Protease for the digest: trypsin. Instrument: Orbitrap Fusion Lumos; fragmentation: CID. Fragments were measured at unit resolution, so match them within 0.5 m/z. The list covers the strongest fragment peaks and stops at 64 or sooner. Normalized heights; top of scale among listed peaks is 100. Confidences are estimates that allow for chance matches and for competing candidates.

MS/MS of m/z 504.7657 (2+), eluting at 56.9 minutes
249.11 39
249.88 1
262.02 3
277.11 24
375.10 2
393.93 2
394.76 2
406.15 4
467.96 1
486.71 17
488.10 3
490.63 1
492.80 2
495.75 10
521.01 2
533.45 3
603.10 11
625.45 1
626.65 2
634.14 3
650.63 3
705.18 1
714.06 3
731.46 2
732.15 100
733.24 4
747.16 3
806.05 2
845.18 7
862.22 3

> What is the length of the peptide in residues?
A total of 8 residues.

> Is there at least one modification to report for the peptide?
No modification to report.

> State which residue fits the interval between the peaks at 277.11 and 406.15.
Between the peaks lies a gap of 129.04, matching glutamate (E), for which the residue mass is 129.04.

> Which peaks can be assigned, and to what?
ion	m/z
y2 +DK	262.02
y4 +LL	488.10
y5 +D	603.10
y6 +E	732.15
b2 +YL	277.11
b3 +E	406.15
b4 +D	521.01
b5 +L	634.14
b6 +L	747.16
b7 +D	862.22
y6-H2O	714.06
a2	249.11
p-H2O^2	495.75
y6+i	733.24

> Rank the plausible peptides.
1. YLEDLLDK | 99%

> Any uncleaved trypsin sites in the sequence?
Zero missed sites.

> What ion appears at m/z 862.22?
m/z 862.22 represents b7, namely the first 7 residues (YLEDLLD), charge 1+.

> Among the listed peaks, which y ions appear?
y2, y4, y5 and y6.

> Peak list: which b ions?
b2, b3, b4, b5, b6 and b7.